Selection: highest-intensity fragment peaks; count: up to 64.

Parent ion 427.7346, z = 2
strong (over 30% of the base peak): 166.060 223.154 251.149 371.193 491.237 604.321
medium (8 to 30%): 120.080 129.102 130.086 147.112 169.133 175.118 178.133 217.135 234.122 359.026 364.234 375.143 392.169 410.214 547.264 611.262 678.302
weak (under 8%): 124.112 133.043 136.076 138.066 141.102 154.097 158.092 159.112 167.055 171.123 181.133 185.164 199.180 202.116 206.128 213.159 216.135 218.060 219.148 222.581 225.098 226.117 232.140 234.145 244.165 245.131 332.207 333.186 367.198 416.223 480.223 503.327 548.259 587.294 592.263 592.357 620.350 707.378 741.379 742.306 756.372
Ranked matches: {"IHLVC[+57.0215]GR": "secure, 99%"}
Calculated mass: 853.4592 Da | Error: -5.4 ppm | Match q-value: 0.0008 | From protein: Cation-independent mannose-6-phosphate receptor (Igf2r, Q07113) | Location: 882-888 | Protein's organism: Mus musculus | Precursor neutral mass: 853.455 Da | Order taken from the database: none
Explained peaks:
- Imm-C(cam), 133.04
- y1-NH3, 158.09
- y1, 175.12
- int. LV-CO, 185.16
- int. LV, 213.16
- int. C[+57.0215]G, 218.06
- a2, 223.15
- y2, 232.14
- b2, 251.15
- b3, 364.23
- y6^2, 371.19
- y3-NH3, 375.14
- y3, 392.17
- y4, 491.24
- y5-NH3, 587.29
- y5, 604.32
- y6, 741.38
Looks chimeric with: IMMM[+15.9949]GTR (2+, m/z 428.20): b2 245.13, y3 333.19, y4 480.22, y5 611.26, y6 742.31

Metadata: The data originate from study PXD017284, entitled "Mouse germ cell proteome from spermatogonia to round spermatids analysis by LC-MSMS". The biological material was derived from Mus musculus. Conditions of this sample: material: male germ cells; fraction: fraction 5. Cleavage enzyme: trypsin. Mass spectrometer: Q Exactive HF. Fragmentation method: HCD.